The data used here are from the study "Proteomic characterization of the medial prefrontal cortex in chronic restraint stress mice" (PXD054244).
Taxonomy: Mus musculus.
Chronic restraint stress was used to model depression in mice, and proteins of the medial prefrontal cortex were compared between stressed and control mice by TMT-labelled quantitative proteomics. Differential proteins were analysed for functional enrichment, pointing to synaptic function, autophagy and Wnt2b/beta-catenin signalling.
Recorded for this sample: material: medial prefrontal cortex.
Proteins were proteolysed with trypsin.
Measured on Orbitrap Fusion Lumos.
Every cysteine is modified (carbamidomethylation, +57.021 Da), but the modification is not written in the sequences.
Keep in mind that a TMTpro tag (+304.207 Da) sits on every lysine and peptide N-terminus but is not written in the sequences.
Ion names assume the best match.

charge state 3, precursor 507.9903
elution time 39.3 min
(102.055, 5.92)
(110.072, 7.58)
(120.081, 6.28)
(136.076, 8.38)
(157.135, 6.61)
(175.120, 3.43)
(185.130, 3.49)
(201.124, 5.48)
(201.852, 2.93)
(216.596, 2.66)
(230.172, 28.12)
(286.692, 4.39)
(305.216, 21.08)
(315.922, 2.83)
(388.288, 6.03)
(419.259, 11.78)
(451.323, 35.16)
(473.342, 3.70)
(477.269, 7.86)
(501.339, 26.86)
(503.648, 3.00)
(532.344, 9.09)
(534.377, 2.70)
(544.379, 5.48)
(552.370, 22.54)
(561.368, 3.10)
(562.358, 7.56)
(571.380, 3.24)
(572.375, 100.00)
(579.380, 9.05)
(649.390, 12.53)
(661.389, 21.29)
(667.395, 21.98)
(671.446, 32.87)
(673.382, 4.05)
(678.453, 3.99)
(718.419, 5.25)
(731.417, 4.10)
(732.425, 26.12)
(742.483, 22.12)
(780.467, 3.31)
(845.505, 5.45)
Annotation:
- 157.14: AL-CO internal
- 185.13: AL internal
- 305.22: intact tag
- 451.32: y1
- 473.34: a2
- 501.34: b2
- 544.38: a3
- 552.37: y2
- 572.38: b3
- 649.39: y3-H2O
- 667.40: y3
- 671.45: b4
- 742.48: b5
Likeliest peptide: PVAVALDTK
Chance of being right: 90%
Modified residues: only the fixed ones; Chemical formula: C57[13C]14H122N12[15N]4O19; Precursor error: +4.4 ppm; Explained intensity: 59%; Backbone bonds with an ion: 7 of 8; Order not fixed by the main ion series: P1-V2